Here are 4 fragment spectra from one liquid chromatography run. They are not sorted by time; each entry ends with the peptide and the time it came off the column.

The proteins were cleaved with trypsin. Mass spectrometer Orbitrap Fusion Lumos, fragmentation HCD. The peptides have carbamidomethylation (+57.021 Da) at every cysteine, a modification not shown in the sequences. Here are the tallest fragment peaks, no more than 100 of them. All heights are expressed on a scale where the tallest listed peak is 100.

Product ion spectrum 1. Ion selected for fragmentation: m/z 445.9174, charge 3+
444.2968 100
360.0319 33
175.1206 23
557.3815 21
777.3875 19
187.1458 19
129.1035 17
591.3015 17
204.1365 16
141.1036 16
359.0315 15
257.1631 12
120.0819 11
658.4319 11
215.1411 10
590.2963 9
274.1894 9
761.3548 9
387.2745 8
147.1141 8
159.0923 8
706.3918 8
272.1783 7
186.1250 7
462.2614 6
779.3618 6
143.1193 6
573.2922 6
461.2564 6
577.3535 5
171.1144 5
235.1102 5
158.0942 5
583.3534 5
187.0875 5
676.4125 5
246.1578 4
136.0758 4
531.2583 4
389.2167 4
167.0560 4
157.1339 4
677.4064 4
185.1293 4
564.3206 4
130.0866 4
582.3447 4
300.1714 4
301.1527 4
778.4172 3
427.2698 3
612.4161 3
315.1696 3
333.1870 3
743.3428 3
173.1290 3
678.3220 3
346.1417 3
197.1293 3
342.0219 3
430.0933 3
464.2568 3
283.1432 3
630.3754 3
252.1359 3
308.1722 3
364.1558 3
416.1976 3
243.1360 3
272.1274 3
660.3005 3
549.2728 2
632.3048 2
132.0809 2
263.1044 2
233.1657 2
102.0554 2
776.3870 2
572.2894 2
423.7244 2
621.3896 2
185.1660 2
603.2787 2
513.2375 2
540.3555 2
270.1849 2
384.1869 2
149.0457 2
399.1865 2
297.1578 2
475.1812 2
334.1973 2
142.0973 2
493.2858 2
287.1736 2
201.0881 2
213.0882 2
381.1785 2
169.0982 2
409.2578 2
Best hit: GKN[Deamidated]FTETIGIVR - 0.98
Marked peaks:
  102.0554 immonium E
  120.0819 immonium F
  158.0942 y1-NH3
  169.0982 b2-NH3
  175.1206 y1
  186.1250 b2
  257.1631 y2-NH3
  270.1849 int. GIV
  274.1894 y2
  283.1432 b3-H2O
  301.1527 b3
  346.1417 int. N[Deamidated]FT-H2O
  364.1558 int. N[Deamidated]FT
  381.1785 b7-H2O++
  387.2745 y3
  427.2698 y4-NH3
  444.2968 y4
  531.2583 b5-H2O
  540.3555 y5-NH3
  549.2728 b5
  557.3815 y5
  658.4319 y6
  660.3005 b6-H2O
  761.3548 b7-H2O
  779.3618 b7
RT: 52.8 min

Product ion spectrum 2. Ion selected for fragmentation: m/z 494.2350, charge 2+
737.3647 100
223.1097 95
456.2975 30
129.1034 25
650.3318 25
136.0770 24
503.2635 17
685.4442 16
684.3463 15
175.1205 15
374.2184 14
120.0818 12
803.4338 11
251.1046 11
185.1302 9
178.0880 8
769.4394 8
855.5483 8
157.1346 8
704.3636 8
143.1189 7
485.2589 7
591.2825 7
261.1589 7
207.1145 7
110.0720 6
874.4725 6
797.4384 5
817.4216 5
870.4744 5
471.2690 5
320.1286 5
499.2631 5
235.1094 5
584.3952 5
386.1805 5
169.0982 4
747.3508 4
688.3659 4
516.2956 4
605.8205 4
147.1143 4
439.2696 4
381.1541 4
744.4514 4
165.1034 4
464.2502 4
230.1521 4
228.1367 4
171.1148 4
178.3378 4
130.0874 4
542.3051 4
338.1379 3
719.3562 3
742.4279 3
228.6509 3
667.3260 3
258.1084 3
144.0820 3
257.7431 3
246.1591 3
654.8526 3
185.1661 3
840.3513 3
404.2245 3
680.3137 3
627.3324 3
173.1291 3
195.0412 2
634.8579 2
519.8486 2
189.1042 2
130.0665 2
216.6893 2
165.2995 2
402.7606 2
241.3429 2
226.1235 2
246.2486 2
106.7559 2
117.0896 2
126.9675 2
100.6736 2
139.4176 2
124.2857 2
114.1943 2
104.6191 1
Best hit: SYSFQ[Deamidated]QAR - 0.98
Marked peaks:
  120.0818 immonium F
  136.0770 immonium Y
  175.1205 y1
  207.1145 int. SF-CO
  223.1097 a2
  235.1094 int. SF
  246.1591 y2
  251.1046 b2
  258.1084 int. Q[Deamidated]Q
  320.1286 b3-H2O
  338.1379 b3
  374.2184 y3
  503.2635 y4
  650.3318 y5
  719.3562 y6-H2O
  737.3647 y6
RT: 36.7 min

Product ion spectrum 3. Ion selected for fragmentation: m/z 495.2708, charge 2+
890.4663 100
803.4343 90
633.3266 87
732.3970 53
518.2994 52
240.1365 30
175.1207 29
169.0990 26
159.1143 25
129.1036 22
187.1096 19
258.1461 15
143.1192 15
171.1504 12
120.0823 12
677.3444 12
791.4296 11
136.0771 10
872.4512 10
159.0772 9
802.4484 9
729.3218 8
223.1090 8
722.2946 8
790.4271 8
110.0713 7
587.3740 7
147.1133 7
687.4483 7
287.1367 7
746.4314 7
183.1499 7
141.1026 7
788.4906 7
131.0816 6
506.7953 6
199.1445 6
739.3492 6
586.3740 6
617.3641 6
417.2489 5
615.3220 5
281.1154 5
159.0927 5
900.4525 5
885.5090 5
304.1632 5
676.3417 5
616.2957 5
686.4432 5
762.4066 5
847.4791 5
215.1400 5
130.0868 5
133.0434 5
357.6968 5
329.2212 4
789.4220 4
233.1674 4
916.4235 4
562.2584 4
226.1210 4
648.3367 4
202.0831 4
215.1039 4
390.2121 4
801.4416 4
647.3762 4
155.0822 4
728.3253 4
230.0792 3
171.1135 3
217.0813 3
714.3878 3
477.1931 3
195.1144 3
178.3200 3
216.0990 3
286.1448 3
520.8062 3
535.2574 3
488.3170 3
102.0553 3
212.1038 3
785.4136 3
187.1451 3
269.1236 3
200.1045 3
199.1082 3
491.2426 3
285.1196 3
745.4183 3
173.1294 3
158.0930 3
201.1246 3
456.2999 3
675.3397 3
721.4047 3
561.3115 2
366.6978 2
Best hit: VSAVDTIQ[Deamidated]R - 0.99
Marked peaks:
  131.0816 int. SA-CO
  143.1192 int. AV-CO
  158.0930 y1-NH3
  159.0772 int. SA
  159.1143 a2
  169.0990 b2-H2O
  171.1135 int. AV
  175.1207 y1
  187.1096 b2
  187.1451 int. TI-CO
  215.1039 int. VD
  215.1400 int. TI
  240.1365 b3-H2O
  258.1461 b3
  286.1448 int. AVD
  287.1367 y2-NH3
  304.1632 y2
  357.6968 y6-H2O++
  366.6978 y6++
  417.2489 y3
  518.2994 y4
  615.3220 y5-H2O
  616.2957 y5-NH3
  633.3266 y5
  714.3878 y6-H2O
  732.3970 y6
  803.4343 y7
  872.4512 y8-H2O
  890.4663 y8
RT: 39.1 min

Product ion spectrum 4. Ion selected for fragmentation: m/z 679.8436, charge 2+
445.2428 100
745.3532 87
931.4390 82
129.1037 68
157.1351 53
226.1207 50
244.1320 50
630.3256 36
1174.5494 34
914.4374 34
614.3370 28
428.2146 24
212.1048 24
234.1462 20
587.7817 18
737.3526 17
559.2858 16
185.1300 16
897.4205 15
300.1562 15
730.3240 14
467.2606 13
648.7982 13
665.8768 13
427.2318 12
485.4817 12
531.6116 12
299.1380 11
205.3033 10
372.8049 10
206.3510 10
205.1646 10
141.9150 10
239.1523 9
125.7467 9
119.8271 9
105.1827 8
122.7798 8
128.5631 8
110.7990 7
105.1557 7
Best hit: AIDKWN[Deamidated]ANPNSK - 0.98
Marked peaks:
  129.1037 y1-H2O
  157.1351 a2
  185.1300 b2
  212.1048 int. NP
  234.1462 y2
  244.1320 int. DK
  299.1380 int. PNS
  300.1562 b3
  427.2318 y4-H2O
  428.2146 y4-NH3
  445.2428 y4
  559.2858 y5
  587.7817 y10++
  614.3370 b5
  630.3256 y6
  745.3532 y7
  897.4205 b8-NH3
  914.4374 b8
  931.4390 y8
  1174.5494 y10
RT: 30.9 min